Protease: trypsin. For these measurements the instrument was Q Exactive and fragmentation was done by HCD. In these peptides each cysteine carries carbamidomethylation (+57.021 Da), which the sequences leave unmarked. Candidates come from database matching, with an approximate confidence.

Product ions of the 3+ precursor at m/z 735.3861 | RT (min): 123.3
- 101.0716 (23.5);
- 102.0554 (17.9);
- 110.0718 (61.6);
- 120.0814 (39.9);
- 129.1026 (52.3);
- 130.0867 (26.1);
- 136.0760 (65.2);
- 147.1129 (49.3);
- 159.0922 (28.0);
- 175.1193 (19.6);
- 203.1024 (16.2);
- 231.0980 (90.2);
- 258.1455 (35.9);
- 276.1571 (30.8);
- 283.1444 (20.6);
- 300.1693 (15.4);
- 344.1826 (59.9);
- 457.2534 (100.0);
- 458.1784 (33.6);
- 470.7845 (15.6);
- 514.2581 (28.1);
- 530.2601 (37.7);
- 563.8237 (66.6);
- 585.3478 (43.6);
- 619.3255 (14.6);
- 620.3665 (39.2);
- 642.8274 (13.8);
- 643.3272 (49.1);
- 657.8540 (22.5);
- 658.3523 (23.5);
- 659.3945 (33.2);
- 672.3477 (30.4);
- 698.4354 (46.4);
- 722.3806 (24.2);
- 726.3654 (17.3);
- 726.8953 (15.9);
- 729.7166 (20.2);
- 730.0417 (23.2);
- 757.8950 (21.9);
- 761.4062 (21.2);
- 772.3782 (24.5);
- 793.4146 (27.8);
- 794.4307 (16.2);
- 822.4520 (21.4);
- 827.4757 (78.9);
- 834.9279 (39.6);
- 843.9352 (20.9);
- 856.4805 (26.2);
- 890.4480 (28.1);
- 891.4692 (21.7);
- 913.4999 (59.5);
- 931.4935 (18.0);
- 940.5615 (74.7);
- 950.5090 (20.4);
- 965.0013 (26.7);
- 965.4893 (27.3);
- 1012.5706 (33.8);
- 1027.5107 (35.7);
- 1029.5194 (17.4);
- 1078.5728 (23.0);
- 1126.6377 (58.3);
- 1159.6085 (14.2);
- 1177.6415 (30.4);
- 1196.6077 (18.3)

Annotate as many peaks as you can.
ion	m/z
y1 +K	147.1129
y2 +E	276.1571
y3^2 +E	203.1024
y5 +TI	619.3255
y7 +AA	761.4062
y8 +E	890.4480
y9 +H	1027.5107
y9^2	514.2581
b5	659.3945
b6 +Y	822.4520
b7 +Q	950.5090
b8 +Q	1078.5728
b9 +V	1177.6415
b10^2 +H	657.8540
b11^2 +E	722.3806
b12^2 +A	757.8950
b13^2 +A	793.4146
b14^2 +T	843.9352
b16^2 +IE	965.0013
b17^2 +E	1029.5194
y1-H2O	129.1026
y1-NH3	130.0867
y2-H2O	258.1455
b14-H2O^2	834.9279
b15-H2O^2	891.4692
prec-NH3^3	729.7166
TIE internal	344.1826
Q immonium	101.0716
E immonium	102.0554
H immonium	110.0718
F immonium	120.0814
Y immonium	136.0760
b10^2+i	658.3523

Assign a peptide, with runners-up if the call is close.
RLELFYQQVHEAATIEEK [very strong]

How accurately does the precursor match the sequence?
Computed m/z 735.3831, giving +4.1 ppm error.

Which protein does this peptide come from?
Mitochondrial ribosomal protein S30 (MRPS30, A0A8V0Y9J9, Gallus gallus), residues 52 to 69; the same sequence is also encoded elsewhere (other genes: 1).

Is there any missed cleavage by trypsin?
After R1; 1 in total.

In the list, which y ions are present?
y1, y2, y3, y5, y7, y8 and y9.